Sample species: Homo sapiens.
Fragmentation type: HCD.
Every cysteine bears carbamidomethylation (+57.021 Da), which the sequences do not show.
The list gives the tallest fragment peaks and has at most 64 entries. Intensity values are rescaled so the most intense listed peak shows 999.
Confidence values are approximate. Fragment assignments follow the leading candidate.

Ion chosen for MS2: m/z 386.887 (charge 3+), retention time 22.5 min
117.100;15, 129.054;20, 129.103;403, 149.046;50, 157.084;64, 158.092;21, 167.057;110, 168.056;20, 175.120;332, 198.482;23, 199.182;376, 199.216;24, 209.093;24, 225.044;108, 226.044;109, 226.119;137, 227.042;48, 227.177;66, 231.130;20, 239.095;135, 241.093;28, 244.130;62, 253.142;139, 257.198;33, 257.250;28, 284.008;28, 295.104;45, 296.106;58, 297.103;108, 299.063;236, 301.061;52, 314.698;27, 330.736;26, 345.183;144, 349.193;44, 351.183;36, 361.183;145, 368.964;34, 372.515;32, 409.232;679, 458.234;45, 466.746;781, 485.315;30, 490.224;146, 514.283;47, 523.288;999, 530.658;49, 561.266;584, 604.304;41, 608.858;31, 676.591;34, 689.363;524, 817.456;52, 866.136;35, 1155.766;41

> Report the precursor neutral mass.
1157.639 Da, obtained as 3 × (m/z − 1.00728).

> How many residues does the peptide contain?
10 residues.

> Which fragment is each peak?
m/z 158.092: y1-NH3
m/z 175.120: y1
m/z 199.182: a2
m/z 227.177: b2
m/z 244.130: internal DK
m/z 257.198: internal KK
m/z 345.183: y6^2+
m/z 349.193: y9^3+
m/z 361.183: y3
m/z 409.232: y7^2+
m/z 458.234: y8-NH3^2+
m/z 466.746: y8^2+
m/z 490.224: y4
m/z 514.283: y9-H2O^2+
m/z 523.288: y9^2+
m/z 561.266: y5
m/z 689.363: y6
m/z 817.456: y7

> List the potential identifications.
ILDKKAEADR
Posterior probability: 99%
Next best: none found